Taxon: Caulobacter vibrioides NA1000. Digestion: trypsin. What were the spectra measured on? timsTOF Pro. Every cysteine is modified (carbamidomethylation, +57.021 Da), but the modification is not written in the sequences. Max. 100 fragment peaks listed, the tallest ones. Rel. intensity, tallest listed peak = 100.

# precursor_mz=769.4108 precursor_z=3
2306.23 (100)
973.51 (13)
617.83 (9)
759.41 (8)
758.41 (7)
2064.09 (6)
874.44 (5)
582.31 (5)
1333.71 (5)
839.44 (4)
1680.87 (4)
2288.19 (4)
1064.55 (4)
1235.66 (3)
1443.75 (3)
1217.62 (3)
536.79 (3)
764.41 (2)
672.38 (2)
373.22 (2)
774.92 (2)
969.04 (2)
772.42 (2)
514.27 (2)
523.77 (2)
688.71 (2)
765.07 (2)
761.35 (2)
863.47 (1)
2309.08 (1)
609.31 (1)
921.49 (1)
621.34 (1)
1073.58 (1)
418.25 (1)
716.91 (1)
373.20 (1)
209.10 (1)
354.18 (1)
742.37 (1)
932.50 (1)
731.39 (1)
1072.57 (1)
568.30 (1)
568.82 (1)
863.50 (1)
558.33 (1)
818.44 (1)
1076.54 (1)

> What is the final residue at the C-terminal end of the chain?
Arginine, written R.

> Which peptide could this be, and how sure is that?
NKEAALHVSNVAVVDSNGKPTR
Confidence: high

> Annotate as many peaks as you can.
- y3, 373.22
- y5, 558.33
- y6, 672.38
- y7, 759.41
- y8, 874.44
- y9, 973.51
- y10, 1072.57
- y10++, 536.79
- y14, 1443.75
- y18++, 932.50
- y20, 2064.09
- b5, 514.27
- b7, 764.41
- b8, 863.47
- b10, 1064.55
- b11++, 582.31
- b12++, 617.83
- b13, 1333.71
- b14++, 716.91
- y7-NH3, 742.37
- b3-H2O, 354.18
- b10-H2O++, 523.77
- b12-NH3, 1217.62
- b12-NH3++, 609.31
- p, 2306.23
- y10 isotope, 1073.58